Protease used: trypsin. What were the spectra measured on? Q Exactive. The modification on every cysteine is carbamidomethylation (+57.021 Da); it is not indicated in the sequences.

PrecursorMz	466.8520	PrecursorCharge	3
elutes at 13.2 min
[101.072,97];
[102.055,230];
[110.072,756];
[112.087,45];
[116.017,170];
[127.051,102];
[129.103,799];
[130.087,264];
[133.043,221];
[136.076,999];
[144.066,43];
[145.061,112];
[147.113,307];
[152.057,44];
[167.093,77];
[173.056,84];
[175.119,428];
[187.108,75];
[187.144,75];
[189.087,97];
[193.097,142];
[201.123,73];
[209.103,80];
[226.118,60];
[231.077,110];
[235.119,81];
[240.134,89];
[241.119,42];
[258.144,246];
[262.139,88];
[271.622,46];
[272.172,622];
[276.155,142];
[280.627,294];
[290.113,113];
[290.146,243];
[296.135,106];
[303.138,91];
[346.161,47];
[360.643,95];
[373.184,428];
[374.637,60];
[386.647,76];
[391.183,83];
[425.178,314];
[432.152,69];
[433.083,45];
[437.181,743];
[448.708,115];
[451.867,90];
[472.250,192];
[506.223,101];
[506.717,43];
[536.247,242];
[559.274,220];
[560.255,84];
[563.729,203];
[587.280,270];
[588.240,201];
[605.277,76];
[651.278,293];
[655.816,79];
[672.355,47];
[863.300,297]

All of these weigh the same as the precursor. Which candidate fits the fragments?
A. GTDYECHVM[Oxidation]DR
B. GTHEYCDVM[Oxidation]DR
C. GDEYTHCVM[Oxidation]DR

GTHEYCDVM[Oxidation]DR, listed as B. b and y ions matched: 6 for A, 11 for B and 7 for C.

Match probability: 0.99
Fragment annotation: {"imm. Y": 136.076, "imm. H": 110.072, "y3": 437.181, "y1": 175.119, "y3-CH4SO": 373.184, "b4": 425.178, "b7": 863.300, "y5": 651.278, "y5-CH4SO": 587.280, "y2": 290.146, "y4": 536.247, "imm. E": 102.055, "imm. C(cam)": 133.043, "b5": 588.240, "y4-CH4SO": 472.250, "b3": 296.135, "a5": 560.255, "b7++": 432.152, "b6++": 374.637, "imm. R-NH3": 112.087}